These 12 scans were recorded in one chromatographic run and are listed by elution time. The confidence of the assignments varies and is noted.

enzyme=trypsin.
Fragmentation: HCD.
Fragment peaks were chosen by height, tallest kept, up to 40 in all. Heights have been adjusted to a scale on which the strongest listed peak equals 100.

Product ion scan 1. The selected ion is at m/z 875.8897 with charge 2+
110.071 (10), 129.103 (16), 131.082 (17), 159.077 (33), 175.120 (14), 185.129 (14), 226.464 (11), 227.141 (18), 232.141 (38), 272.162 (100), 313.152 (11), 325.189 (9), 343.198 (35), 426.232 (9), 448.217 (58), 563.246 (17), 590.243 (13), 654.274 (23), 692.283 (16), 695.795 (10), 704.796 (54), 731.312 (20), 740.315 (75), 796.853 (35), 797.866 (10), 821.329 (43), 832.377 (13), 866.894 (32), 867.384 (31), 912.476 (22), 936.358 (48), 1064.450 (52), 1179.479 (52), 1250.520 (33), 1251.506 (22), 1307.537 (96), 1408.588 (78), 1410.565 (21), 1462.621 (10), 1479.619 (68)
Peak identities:
- y1 +R, 175.120
- y2 +G, 232.141
- y4 +SE, 448.217
- y5 +D, 563.246
- y6 +E, 692.283
- y7 +E, 821.329
- y8 +D, 936.358
- y9 +K, 1064.450
- y10 +D, 1179.479
- y10++, 590.243
- y11 +A, 1250.520
- y12 +G, 1307.537
- y12++, 654.274
- y13 +T, 1408.588
- y13++, 704.796
- y14 +A, 1479.619
- y14++, 740.315
- y15++ +I, 796.853
- y16++ +A, 832.377
- b2 +SA, 159.077
- b3 +I, 272.162
- b4 +A, 343.198
- y14-H2O++, 731.312
- b4-H2O, 325.189
- b5-H2O, 426.232
- a2, 131.082
- p-H2O++, 866.894
- p-NH3++, 867.384
- int AI, 185.129
Putative peptide: SAIATGADKDEEDSEGR (0.99)

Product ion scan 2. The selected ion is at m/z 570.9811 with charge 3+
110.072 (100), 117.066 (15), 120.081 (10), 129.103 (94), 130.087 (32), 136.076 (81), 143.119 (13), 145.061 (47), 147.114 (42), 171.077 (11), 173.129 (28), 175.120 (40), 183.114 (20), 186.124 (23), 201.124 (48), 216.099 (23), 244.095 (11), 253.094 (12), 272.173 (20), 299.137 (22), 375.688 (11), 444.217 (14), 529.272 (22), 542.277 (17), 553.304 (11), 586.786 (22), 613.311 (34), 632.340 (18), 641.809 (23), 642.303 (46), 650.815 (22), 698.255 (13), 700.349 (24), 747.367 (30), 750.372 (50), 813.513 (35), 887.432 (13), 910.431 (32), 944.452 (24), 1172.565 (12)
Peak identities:
- y1 +K, 147.114
- y1-H2O, 129.103
- y1-NH3, 130.087
- y2-NH3, 201.124
- immonium H, 110.072
Putative peptide: KHDVHLVEHVLDAAK (0.60)

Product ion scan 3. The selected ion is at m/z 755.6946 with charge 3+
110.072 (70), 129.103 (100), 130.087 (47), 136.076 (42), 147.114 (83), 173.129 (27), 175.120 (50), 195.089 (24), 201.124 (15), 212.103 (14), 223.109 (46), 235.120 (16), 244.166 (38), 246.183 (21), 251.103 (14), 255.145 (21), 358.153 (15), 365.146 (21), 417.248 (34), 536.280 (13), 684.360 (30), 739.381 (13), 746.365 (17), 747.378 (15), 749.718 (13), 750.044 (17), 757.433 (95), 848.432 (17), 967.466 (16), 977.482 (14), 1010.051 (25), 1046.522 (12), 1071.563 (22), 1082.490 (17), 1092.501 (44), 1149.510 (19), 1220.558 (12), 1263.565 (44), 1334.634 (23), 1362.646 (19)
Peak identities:
- y1 +R, 175.120
- y8, 967.466
- y9 +D, 1082.490
- b2 +HP, 235.120
- b10, 1046.522
- immonium H, 110.072
- immonium Y, 136.076
Putative peptide: HPNIITGPDTHDYSNSNLNR (0.90)

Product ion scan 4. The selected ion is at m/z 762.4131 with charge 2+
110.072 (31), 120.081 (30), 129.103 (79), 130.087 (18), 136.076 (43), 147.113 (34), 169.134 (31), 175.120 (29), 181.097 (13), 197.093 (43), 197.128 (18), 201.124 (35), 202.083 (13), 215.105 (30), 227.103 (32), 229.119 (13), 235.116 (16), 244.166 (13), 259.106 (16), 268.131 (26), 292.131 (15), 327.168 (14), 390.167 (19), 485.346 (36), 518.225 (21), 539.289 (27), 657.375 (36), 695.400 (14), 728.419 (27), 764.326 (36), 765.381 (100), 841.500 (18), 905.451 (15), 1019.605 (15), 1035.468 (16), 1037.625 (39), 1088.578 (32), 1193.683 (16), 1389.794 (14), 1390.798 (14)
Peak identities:
- y1 +K, 147.113
- y5, 657.375
- y6 +A, 728.419
- y7 +I, 841.500
- y9 +PV, 1037.625
- b2 +EV, 229.119
- y1-H2O, 129.103
- y1-NH3, 130.087
- a2, 201.124
- int SGN, 259.106
- immonium H, 110.072
- immonium Y, 136.076
Putative peptide: EVSGNPVIAPHLYK (0.90)

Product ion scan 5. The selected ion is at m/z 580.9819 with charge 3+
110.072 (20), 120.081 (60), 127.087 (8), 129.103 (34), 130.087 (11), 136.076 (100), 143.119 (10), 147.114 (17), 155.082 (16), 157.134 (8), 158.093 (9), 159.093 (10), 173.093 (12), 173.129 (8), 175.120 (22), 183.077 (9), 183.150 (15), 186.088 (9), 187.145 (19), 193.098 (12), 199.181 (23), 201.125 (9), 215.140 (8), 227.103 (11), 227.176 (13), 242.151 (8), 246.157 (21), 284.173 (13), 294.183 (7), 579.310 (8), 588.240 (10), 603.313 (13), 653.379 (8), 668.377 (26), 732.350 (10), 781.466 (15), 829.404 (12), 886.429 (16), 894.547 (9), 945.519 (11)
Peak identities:
- y1 +K, 147.114
- y2 +H, 284.173
- y6, 668.377
- y7 +I, 781.466
- y8 +L, 894.547
- y1-H2O, 129.103
- y1-NH3, 130.087
- b2-H2O, 183.077
- b6-H2O, 588.240
- a2, 173.093
- immonium H, 110.072
- immonium Y, 136.076
Putative peptide: EAGYNAIQLIGVVEHK (0.90)

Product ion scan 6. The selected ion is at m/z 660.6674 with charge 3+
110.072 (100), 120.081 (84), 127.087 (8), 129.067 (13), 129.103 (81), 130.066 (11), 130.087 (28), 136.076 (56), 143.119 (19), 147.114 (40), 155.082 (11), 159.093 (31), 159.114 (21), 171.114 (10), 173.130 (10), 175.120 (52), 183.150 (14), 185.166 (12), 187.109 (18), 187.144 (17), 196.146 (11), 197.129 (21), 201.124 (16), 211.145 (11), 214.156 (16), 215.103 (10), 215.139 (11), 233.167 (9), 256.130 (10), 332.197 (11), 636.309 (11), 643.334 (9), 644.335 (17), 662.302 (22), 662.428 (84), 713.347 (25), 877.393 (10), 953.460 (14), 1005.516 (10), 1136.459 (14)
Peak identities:
- y1 +K, 147.114
- y3 +GQ, 332.197
- y8, 1005.516
- y10++ +HE, 636.309
- y12++ +PG, 713.347
- y1-H2O, 129.103
- y1-NH3, 130.087
- a2, 214.156
- immonium H, 110.072
- immonium F, 120.081
- immonium Y, 136.076
Putative peptide: QLVDVPGHEYFSYLGQK (0.90)

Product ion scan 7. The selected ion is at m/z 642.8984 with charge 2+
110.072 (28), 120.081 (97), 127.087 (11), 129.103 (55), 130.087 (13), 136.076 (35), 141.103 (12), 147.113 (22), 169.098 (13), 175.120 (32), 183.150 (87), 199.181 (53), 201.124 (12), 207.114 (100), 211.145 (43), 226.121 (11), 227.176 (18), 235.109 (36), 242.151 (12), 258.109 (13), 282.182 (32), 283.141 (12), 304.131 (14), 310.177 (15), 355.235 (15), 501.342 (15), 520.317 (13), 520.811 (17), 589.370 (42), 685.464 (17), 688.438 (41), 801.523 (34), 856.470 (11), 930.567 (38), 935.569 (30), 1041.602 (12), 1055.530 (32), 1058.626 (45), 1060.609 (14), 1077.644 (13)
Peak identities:
- y1 +R, 175.120
- y5, 589.370
- y6 +V, 688.438
- y7 +L, 801.523
- y8 +E, 930.567
- y9 +Q, 1058.626
- b2 +LI, 227.176
- b3 +Q, 355.235
- y9-NH3, 1041.602
- y9-H2O++, 520.811
- a2, 199.181
Putative peptide: LIQELVTVITR (0.99)

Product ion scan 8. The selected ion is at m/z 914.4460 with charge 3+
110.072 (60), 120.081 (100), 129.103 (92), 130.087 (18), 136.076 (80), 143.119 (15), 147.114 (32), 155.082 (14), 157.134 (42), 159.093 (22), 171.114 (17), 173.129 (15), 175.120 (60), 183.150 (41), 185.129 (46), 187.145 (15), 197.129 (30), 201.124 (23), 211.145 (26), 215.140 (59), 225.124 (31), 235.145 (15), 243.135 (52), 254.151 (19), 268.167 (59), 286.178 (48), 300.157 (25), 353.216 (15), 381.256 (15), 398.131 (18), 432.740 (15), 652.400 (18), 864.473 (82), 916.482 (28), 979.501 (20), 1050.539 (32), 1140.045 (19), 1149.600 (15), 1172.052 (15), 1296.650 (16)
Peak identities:
- y1 +R, 175.120
- y8, 864.473
- y8++, 432.740
- y9 +D, 979.501
- y10 +A, 1050.539
- y11 +V, 1149.600
- y22++, 1172.052
- b2 +AI, 185.129
- b3 +T, 286.178
- y22-CH4SO++, 1140.045
- b3-H2O, 268.167
- a2, 157.134
- int PGV, 254.151
- int GEI, 300.157
- immonium H, 110.072
Putative peptide: AITLPGVGEIMDM(ox)M(ox)TVADPDAVHAVR (0.30) or AITLPGVGEIM(ox)DM(ox)MTVADPDAVHAVR (0.30) or AITLPGVGEIM(ox)DMM(ox)TVADPDAVHAVR (0.30)
These differ only in where the modification sits.

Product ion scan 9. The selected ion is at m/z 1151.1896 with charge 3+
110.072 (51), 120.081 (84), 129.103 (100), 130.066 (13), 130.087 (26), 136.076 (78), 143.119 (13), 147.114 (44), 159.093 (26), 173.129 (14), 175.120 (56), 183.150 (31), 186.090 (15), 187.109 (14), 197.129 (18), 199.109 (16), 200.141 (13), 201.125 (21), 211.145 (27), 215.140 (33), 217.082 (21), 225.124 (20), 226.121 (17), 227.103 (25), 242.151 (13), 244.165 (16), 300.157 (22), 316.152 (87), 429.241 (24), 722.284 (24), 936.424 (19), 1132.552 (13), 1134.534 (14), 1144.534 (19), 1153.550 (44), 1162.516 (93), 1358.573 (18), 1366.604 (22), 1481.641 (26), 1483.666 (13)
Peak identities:
- y1 +K, 147.114
- y6, 722.284
- y8 +TI, 936.424
- y10 +PE, 1162.516
- y12 +GF, 1366.604
- y13 +D, 1481.641
- b2 +TD, 217.082
- b3 +V, 316.152
- b4 +L, 429.241
- y1-H2O, 129.103
- y1-NH3, 130.087
- int AID, 300.157
- immonium F, 120.081
Putative peptide: TDVLPETTGNEEESVNAAIDGFPETIDDEDTK (0.90)

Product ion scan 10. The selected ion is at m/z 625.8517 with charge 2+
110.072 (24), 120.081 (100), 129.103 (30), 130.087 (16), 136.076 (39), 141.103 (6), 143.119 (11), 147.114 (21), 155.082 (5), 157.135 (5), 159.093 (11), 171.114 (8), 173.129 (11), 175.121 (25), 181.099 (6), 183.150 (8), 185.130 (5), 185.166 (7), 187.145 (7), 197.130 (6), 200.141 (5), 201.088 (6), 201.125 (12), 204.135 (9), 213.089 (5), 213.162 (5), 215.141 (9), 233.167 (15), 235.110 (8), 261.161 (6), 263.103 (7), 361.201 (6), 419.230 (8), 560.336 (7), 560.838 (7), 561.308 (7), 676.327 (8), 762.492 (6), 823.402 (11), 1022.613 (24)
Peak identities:
- y1 +R, 175.121
- y6, 762.492
- y8 +PY, 1022.613
- y9++ +P, 560.336
- immonium F, 120.081
- immonium Y, 136.076
- y9++ M+1, 560.838
Putative peptide: MPPYFTLLLR (0.90)

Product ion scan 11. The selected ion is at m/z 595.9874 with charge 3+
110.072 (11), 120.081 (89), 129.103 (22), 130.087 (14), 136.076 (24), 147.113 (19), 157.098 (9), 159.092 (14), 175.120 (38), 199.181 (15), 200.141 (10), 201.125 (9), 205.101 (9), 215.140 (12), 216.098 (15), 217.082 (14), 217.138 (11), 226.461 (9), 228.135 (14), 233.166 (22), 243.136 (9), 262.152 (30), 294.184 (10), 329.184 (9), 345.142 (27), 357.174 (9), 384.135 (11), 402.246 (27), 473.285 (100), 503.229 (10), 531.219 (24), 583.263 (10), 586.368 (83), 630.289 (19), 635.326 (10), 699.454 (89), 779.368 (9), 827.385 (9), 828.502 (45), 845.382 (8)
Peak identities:
- y1 +R, 175.120
- y3 +NL, 402.246
- y4 +A, 473.285
- y5 +L, 586.368
- y6 +L, 699.454
- y7 +E, 828.502
- b2 +TD, 217.082
- b3 +Q, 345.142
- b4 +W, 531.219
- b5 +V, 630.289
- b7 +TN, 845.382
- a4, 503.229
- int NL-CO, 200.141
- int VT, 201.125
- int LE-CO, 215.140
- int TN, 216.098
- int NL, 228.135
- int LE, 243.136
- int TNL, 329.184
- immonium W, 159.092
Putative peptide: TDQWVTNLELLANLR (0.99)

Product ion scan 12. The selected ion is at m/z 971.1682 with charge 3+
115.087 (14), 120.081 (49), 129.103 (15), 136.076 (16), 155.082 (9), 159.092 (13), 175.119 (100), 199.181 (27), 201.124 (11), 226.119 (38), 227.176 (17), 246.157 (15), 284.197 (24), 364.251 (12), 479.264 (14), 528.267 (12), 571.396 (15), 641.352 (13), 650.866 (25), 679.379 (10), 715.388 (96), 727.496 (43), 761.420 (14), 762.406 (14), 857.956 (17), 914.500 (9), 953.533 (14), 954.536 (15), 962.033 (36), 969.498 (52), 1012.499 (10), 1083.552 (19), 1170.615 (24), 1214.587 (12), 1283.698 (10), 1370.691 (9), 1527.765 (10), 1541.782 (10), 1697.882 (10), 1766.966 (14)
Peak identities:
- y8, 762.406
- y10 +SY, 1012.499
- y11 +A, 1083.552
- y15, 1541.782
- b14, 1370.691
- y1-H2O, 129.103
- b17-H2O, 1697.882
- a2, 201.124
- immonium F, 120.081
- immonium Y, 136.076
Putative peptide: EVNNQAAVLGFVGAPFTLASYVVEGGSSK (0.60)